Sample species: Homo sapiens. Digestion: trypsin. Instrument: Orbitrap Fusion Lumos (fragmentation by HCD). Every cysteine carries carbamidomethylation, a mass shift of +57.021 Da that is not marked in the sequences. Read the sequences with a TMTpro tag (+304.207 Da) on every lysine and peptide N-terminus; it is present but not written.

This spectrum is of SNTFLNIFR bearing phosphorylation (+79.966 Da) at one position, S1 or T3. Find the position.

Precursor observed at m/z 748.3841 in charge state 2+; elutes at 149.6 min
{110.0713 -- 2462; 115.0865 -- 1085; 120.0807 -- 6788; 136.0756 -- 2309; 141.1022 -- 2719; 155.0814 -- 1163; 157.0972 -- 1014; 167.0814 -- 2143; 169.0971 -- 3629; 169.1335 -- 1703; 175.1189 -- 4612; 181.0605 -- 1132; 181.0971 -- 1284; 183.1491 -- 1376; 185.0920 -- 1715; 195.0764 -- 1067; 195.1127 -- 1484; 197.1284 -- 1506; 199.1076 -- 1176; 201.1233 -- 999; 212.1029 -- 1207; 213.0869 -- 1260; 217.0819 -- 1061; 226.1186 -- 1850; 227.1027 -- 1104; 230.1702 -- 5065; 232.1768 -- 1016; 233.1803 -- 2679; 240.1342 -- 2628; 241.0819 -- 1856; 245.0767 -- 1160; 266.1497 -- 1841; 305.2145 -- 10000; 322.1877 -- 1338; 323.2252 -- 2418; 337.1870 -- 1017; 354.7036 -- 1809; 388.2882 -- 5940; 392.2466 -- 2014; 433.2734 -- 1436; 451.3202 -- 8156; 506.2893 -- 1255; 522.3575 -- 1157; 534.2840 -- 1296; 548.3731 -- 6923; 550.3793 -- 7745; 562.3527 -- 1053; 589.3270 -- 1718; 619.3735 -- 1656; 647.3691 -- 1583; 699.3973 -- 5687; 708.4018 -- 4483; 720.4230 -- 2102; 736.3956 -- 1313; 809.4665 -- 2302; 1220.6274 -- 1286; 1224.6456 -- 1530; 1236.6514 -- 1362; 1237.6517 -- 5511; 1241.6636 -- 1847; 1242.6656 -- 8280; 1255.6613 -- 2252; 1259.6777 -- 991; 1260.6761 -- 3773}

The modification resides on T3; written in full, SNT(ph)FLNIFR. Take b1 at 392.2466 and b2 at 506.2893: this evidence fits T3 and not S1.

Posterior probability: 99%
Fragment assignments: 120.0807 imm(F), 175.1189 y1, 305.2145 tag ion, 322.1877 y2, 392.2466 b1, 506.2893 b2, 589.3270 b3-H3PO4, 699.3973 precursor-H3PO4++, 736.3956 b4-H3PO4, 809.4665 y6